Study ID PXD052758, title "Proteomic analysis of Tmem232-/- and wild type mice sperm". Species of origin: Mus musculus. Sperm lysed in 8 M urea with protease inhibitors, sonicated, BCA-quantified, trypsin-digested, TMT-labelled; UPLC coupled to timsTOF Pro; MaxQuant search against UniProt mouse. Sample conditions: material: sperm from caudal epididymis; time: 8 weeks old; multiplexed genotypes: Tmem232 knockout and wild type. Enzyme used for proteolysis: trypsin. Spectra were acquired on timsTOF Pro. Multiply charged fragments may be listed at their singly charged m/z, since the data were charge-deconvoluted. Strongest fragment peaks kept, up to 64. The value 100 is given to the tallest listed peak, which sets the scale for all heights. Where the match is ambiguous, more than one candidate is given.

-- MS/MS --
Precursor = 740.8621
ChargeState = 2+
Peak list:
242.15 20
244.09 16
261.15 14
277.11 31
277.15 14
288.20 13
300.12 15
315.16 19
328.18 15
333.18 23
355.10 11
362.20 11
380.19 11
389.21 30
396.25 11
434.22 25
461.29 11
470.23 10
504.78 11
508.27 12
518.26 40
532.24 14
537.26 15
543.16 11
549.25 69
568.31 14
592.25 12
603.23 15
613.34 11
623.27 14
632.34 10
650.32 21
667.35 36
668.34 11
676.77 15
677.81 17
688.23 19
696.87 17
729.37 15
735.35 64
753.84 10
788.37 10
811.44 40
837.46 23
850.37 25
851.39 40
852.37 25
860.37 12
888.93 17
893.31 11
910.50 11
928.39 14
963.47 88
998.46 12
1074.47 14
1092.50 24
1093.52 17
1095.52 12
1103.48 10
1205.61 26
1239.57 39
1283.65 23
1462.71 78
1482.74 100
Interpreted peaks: 333.18 -> y3 +EGK, 434.22 -> y4 +T, 549.25 -> y5 +D, 735.35 -> y7 +SV, 850.37 -> y8 +D, 963.47 -> y9 +I, 1092.50 -> y10 +E, 1239.57 -> y11 +F, 242.15 -> b2 +QL, 518.26 -> b4 +FE, 315.16 -> y3-H2O, 613.34 -> b5-H2O
Best match: QLFEIDSVDTEGK (confidence 0.99)
PTMs: none; Molecular formula: C64H101N15O25; Calculated mass: 1479.7093 Da; Error: +0.2 ppm; Bonds covered: 8 of 12; Precursor neutral mass: 1479.710 Da